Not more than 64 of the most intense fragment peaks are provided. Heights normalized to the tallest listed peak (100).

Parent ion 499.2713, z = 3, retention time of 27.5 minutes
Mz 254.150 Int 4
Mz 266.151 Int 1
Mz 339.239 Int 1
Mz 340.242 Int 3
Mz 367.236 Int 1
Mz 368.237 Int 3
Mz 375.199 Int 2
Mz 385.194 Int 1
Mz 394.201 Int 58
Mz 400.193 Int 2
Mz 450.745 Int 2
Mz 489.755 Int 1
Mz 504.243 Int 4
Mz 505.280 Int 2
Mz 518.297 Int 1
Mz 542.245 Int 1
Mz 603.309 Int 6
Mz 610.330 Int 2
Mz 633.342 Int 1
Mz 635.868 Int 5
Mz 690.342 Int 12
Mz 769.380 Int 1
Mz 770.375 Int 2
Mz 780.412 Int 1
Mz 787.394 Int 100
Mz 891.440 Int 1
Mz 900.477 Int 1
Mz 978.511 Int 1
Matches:
* VIAYAPTFQGAVMK - 90%
Modifications: none | Elemental formula: C70H110N16O18S | Calculated monoisotopic mass: 1494.7905 Da | Mass error: +1.1 ppm | Matched intensity: 9% | Bond coverage: 4 of 13 | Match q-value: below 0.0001 | Source protein: Pyruvate carboxylase (pyc, Q1D5L2) | Neutral mass: 1494.792 Da
What each peak is:
y5	505.280
y6	633.342
y7	780.412
y9	978.511
y9^2	489.755
b5	518.297
y13-17^2	690.342

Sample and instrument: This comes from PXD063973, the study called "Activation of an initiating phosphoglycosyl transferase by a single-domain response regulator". The specimen is from Myxococcus xanthus DK 1622. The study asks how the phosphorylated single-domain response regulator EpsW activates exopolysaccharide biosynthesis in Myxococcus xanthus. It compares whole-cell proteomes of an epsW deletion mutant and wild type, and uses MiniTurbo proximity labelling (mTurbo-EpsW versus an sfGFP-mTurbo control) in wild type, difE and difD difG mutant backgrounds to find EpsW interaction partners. Sample conditions: strain: DK1622 background; material: cells. Proteolysis: trypsin. Which instrument and fragmentation? Orbitrap Exploris 480 and HCD.